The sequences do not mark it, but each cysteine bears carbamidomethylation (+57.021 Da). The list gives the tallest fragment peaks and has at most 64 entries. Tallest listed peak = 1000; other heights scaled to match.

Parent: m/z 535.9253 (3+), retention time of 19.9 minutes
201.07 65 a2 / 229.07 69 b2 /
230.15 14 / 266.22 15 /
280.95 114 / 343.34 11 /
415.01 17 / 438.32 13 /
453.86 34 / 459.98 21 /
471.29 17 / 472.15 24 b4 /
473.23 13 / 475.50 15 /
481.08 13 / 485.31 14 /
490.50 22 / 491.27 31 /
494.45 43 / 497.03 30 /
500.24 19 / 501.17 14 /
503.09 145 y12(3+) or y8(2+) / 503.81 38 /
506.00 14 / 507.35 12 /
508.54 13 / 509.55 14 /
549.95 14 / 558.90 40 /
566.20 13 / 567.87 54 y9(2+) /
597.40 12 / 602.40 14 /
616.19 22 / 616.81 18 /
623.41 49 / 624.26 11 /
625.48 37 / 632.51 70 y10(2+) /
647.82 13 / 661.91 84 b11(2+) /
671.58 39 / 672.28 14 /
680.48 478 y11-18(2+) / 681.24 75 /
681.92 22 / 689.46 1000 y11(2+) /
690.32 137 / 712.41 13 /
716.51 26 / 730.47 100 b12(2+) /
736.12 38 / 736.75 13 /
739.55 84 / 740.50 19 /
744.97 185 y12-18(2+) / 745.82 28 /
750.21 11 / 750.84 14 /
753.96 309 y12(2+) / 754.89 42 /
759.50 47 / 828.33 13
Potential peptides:
#1 VENEELRGEHEHK, secure
Modifications: none; Molecular formula: C66H104N22O25; Calculated monoisotopic mass: 1604.7543 Da; Mass error: -0.1 ppm; Intensity explained: 64%; Cleavages seen: 6 of 12; Species: Trypanosoma cruzi; Observed mass: 1604.754 Da; Residues the ladder does not order: E5-E11

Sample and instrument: Species: Trypanosoma cruzi Dm28c. Enzymatic digestion was performed using trypsin. Measurements were performed with LTQ Orbitrap XL ETD as the instrument. Fragment masses are of low resolution, good to about 0.5 m/z.